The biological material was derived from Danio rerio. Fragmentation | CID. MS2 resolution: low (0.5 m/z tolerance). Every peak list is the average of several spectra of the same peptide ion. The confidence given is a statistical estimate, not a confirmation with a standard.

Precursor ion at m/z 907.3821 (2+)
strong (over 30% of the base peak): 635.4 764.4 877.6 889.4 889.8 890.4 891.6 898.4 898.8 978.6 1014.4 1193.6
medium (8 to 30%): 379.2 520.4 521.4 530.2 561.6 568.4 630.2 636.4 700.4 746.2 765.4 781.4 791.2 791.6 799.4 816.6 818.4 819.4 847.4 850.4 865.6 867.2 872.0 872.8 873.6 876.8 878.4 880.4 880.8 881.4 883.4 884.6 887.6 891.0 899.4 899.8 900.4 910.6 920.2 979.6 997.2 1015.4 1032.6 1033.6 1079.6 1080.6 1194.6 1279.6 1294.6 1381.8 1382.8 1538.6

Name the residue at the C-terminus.
The residue is arginine (R).

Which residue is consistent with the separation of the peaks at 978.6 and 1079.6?
A difference of 101.0 is observed; it matches threonine (T), residue mass 101.0.

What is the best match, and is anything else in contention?
1. ESSESTNTTIEDEDTR | confident, 99%

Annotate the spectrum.
520.4 (y4 or b5), 635.4 (y5), 636.4 (y5 13C), 764.4 (y6), 765.4 (y6 13C), 799.4 (y14²⁺), 818.4 (b8-H2O), 877.6 (y7), 878.4 (y7 13C), 898.8 (parent-H2O²⁺), 978.6 (y8), 979.6 (y8 13C), 1032.6 (b10-H2O), 1033.6 (b10-H2O 13C), 1079.6 (y9), 1193.6 (y10), 1194.6 (y10 13C), 1294.6 (b12 or y11), 1381.8 (y12), 1382.8 (y12 13C), 1538.6 (b14)

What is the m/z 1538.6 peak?
m/z 1538.6 represents b14, namely the first 14 residues (ESSESTNTTIEDED), charge 1+.

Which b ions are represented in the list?
b14.

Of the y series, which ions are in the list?
y5, y6, y7, y8, y9, y10, y12 and y14.